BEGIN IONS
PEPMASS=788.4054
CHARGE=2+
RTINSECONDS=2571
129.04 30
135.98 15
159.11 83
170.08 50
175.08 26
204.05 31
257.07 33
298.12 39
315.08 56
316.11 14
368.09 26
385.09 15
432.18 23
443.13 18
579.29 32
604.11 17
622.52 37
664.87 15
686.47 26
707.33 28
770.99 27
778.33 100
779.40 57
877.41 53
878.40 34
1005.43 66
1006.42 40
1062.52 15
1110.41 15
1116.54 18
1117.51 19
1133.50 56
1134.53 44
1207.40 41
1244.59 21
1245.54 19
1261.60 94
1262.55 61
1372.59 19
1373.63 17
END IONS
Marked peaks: 175.08 y1 +R; 432.18 y4 +SAV; 579.29 y5 +F; 707.33 y6 +Q; 778.33 y7 +A; 877.41 y8 +V; 1005.43 y9 +Q; 1133.50 y10 +Q; 1261.60 y11 +Q; 315.08 b2 +WQ; 443.13 b3 +Q; 257.07 y2-NH3; 1244.59 y11-NH3; 1372.59 y12-NH3; 686.47 y12-H2O^2; 298.12 b2-NH3; 1116.54 y10-NH3 or a9; 878.40 y8 13C; 1006.42 y9 13C; 1134.53 y10 13C; 1245.54 y11-NH3 13C; 1262.55 y11 13C; 1373.63 y12-NH3 13C
Sequences that fit:
  WQQQQVAQFSAVR (prob. 99%)
Mods: none; Error: +0.6 ppm; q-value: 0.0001; Precursor neutral mass: 1574.796 Da; Order not shown by the fragments: W1-Q2, S10-V12

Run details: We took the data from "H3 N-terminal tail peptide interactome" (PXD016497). The analysed material came from Xenopus laevis. Recorded for this sample: material: egg extract; extract: biotinylated H3.3 N-terminal tail peptide pull-down, streptavidin beads. Protease used: trypsin. Fragmentation: HCD; instrument: Orbitrap Fusion. The fragment scans are low resolution (about ±0.5 m/z).